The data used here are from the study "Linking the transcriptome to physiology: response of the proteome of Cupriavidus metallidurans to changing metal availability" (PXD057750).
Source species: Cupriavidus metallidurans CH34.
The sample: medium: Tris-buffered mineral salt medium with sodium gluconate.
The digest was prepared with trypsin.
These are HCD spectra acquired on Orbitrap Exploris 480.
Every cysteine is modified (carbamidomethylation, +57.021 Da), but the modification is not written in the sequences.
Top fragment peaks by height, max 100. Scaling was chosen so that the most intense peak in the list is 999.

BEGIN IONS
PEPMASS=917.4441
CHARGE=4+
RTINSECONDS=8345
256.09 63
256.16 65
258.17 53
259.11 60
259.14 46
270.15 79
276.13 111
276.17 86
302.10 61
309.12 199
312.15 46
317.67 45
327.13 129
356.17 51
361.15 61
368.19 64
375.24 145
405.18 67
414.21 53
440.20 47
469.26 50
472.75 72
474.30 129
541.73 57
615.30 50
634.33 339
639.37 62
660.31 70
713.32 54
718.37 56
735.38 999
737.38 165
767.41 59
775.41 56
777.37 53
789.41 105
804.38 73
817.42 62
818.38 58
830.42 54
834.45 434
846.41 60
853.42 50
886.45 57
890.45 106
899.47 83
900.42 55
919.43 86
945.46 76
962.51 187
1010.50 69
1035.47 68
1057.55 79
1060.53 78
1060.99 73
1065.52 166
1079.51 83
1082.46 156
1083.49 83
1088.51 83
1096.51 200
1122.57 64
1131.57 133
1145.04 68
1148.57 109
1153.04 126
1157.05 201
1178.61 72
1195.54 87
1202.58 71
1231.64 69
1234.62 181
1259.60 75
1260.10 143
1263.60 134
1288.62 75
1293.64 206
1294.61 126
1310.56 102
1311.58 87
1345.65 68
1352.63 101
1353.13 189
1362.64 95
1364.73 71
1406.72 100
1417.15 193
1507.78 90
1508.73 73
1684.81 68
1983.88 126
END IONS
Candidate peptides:
#1 FQEQDRYDIN[+0.9840]NEGLLFHAIVDGEQVTCVVTR (prob. 75%)
#2 FQEQDRYDINN[+0.9840]EGLLFHAIVDGEQVTCVVTR (prob. 15%)
The doubt is over which residue is modified.
Measured neutral mass: 3665.747 Da
Fragment matches, taking the likeliest candidate: 735.38 y6, 834.45 y7, 634.33 y5, 1096.51 b18++, 1417.15 b24++, 1353.13 b23++, 962.51 y8, 1082.46 b8, 375.24 y3, 1260.10 b21++, 1263.60 y11, 1131.57 y10-NH3, 474.30 y4, 1153.04 b19++, 1983.88 b16, 276.13 b2, 1148.57 y10, 1310.56 b10, 1362.64 y12, 1195.54 b9, 276.17 y2, 1057.55 y19++, 945.46 y8-NH3, 1288.62 b22++, 804.38 b6, 1060.99 b17++, 1508.73 b26-NH3++, 472.75 y8-H2O++, 1202.58 b20++, 1345.65 y12-NH3, 405.18 b3, 368.19 y6++, 817.42 y7-NH3, 361.15 int VTC, 302.10 int DGE, 259.11 b2-NH3, 541.73 b8++, 356.17 int FHA, 259.14 y2-NH3, 317.67 y5++